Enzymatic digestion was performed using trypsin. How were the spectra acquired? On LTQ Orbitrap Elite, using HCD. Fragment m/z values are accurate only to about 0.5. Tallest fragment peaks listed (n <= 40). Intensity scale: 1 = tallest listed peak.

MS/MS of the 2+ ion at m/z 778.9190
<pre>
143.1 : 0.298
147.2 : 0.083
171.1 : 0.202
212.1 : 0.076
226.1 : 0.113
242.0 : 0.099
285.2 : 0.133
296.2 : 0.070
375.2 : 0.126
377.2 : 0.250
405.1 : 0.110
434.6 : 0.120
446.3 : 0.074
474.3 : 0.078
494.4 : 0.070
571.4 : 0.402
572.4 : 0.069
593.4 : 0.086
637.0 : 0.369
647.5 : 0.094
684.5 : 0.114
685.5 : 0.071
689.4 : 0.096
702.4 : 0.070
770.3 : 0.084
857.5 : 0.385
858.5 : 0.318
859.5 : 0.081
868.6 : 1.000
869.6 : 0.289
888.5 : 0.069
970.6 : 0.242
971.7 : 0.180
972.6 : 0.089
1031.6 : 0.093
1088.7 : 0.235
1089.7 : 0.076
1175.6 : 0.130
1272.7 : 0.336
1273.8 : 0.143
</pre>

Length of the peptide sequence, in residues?
Length: 15 residues.

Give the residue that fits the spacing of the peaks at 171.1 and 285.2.
The interval measures 114.1 and matches asparagine (N), residue mass 114.0.

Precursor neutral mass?
1555.823 Da = 2 × (m/z − 1.00728).

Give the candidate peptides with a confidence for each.
GINPSGYPSLPVVEK 99%

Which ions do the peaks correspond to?
147.2 y1, 375.2 y3, 474.3 y4, 571.4 y5, 684.5 y6, 868.6 y8, 1031.6 y9, 1088.7 y10, 1175.6 y11, 1272.7 y12, 637.0 y12^2, 171.1 b2, 285.2 b3, 689.4 b7, 377.2 y7-H2O^2, 143.1 a2, 770.3 precursor-H2O^2, 572.4 y5 13C, 869.6 y8 13C, 1089.7 y10 13C, 1273.8 y12 13C

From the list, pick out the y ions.
y1, y3, y4, y5, y6, y8, y9, y10, y11 and y12.